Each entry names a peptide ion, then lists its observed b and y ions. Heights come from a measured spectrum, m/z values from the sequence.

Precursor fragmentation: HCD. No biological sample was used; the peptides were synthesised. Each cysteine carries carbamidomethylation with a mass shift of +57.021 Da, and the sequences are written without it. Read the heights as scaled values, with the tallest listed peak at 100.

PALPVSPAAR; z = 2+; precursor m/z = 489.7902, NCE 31
169.0972[90.4] b2,
175.1190[22.7] y1,
282.1812[25.6] b3,
317.1932[0.2] y3,
349.2032[17.7] y7^2,
379.2340[2.4] b4,
405.7452[5.3] y8^2,
414.2459[5.0] y4,
478.3024[0.3] b5,
501.2780[12.2] y5,
600.3464[7.5] y6,
662.3872[0.5] b7,
697.3992[100.0] y7,
810.4832[6.4] y8,
881.5203[4.3] y9

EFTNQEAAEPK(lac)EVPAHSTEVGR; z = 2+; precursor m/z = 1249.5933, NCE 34
175.1190[7.8] y1,
232.1404[7.4] y2,
277.1183[3.6] b2,
331.2088[6.7] y3,
378.1660[3.5] b3,
561.2991[9.4] y5,
620.2675[7.2] b5,
648.3311[13.0] y6,
739.8835[7.8] y13^2,
785.3900[13.2] y7,
820.3472[4.2] b7,
856.4272[3.7] y8,
891.3843[6.4] b8,
953.4799[100.0] y9,
1020.4269[2.9] b9,
1052.5483[17.4] y10,
1181.5909[13.2] y11,
1478.7598[88.3] y13,
1607.8024[21.3] y14,
1678.8395[13.3] y15,
1749.8766[14.3] y16,
1878.9192[3.4] y17

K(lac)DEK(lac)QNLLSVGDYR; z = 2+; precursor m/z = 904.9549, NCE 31
175.1190[30.4] y1,
316.1503[27.9] b2,
338.1823[100.0] y2,
445.1929[24.2] b3,
453.2092[3.1] y3,
510.2307[37.5] y4,
582.8040[0.8] y10^2,
609.2991[22.2] y5,
645.3090[13.6] b4,
696.3311[64.7] y6,
736.3674[2.4] b12^2,
773.3676[11.1] b5,
809.4152[29.0] y7,
887.4105[4.4] b6,
922.4993[12.5] y8,
1000.4946[12.9] b7,
1036.5422[28.9] y9,
1113.5786[3.5] b8,
1164.6007[29.4] y10,
1356.7006[2.0] b11,
1364.7168[2.8] y11,
1493.7594[2.8] y12,
1608.7864[7.6] y13

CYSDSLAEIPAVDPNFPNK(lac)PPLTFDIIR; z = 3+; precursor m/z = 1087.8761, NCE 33
175.1190[40.8] y1,
288.2030[13.6] y2,
401.2871[15.1] y3,
536.3135[4.1] y9^2,
764.4301[7.1] y6,
921.0015[7.4] y15^2,
974.5670[6.0] y8,
1071.6198[62.6] y9,
1268.6759[20.3] y22^2,
1271.7358[6.0] y10,
1368.7340[6.0] y24^2,
1385.7787[100.0] y11,
1482.8315[29.5] y12

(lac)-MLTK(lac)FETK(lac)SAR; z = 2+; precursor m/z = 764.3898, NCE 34
175.1190[100.0] y1,
204.0689[17.7] b1,
246.1561[8.6] y2,
317.1530[28.9] b2,
333.1881[25.5] y3,
618.3167[8.7] b4,
634.3519[37.8] y5,
763.3945[47.9] y6,
765.3851[12.5] b5,
910.4629[74.9] y7,
1110.5790[27.9] y8

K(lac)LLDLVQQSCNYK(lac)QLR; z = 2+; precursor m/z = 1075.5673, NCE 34
175.1190[60.5] y1,
288.2030[25.6] y2,
314.2074[100.0] b2,
416.2616[33.1] y3,
427.2915[75.6] b3,
542.3184[90.3] b4,
616.3777[36.2] y4,
655.4025[23.3] b5,
754.4709[8.5] b6,
779.4410[24.7] y5,
882.5295[5.7] b7,
893.4839[23.4] y6

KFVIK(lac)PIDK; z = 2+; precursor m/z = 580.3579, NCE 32
147.1128[32.9] y1,
244.6652[1.3] b4^2,
262.1397[39.9] y2,
276.1707[27.0] b2,
336.7000[0.5] y5^2,
344.7232[1.9] b5^2,
375.2391[19.9] b3,
393.2420[2.2] y6^2,
393.2496[2.2] b6^2,
472.2766[100.0] y4,
488.3231[93.1] b4,
672.3926[36.6] y5,
688.4392[11.0] b5,
785.4767[21.8] y6,
785.4920[21.8] b6,
884.5452[28.9] y7,
898.5760[0.7] b7,
1013.6030[1.0] b8,
1031.6135[6.3] y8

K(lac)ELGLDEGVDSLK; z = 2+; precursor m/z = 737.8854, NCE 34
147.1128[21.0] y1,
260.1969[8.7] y2,
330.1660[88.0] b2,
347.2289[24.5] y3,
443.2500[39.0] b3,
462.2558[23.6] y4,
500.2715[6.3] b4,
561.3243[3.7] y5,
608.2906[8.7] b11^2,
618.3457[28.0] y6,
747.3883[26.4] y7,
862.4153[45.2] y8,
975.4993[21.0] y9,
1032.5208[89.4] y10,
1145.6049[100.0] y11,
1274.6475[19.7] y12